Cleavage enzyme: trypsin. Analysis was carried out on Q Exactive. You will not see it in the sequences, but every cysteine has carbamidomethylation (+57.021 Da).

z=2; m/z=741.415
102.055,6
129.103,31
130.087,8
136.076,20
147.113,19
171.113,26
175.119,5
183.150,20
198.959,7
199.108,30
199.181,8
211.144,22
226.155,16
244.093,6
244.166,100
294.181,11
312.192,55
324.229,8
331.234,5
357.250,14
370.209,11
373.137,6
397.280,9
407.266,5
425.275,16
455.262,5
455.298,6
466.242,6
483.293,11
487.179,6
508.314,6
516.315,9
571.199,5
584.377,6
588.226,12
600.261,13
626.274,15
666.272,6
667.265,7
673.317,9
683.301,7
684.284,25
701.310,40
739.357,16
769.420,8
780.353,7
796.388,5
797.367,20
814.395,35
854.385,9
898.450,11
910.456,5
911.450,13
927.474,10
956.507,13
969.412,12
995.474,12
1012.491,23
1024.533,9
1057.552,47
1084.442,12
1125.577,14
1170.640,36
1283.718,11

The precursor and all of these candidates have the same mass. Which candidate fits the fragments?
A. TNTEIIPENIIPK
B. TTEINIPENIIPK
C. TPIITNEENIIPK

C

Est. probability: 99%
Assignments:
102.06: imm E
129.10: y1-H2O
130.09: y1-NH3
147.11: y1
171.11: a2
183.15: int(PI-CO)
199.11: b2
211.14: int(PI)
226.16: y2-H2O
244.09: int(NE)
244.17: y2
294.18: b3-H2O
312.19: b3
324.23: int(PII)
357.25: y3
373.14: int(NEE)
397.28: a4
407.27: b4-H2O
425.28: b4
487.18: int(NEEN)
508.31: b5-H2O
584.38: y5
898.45: b8
956.51: y8
995.47: b9-NH3
1012.49: b9
1057.55: y9
1125.58: b10
1170.64: y10
1283.72: y11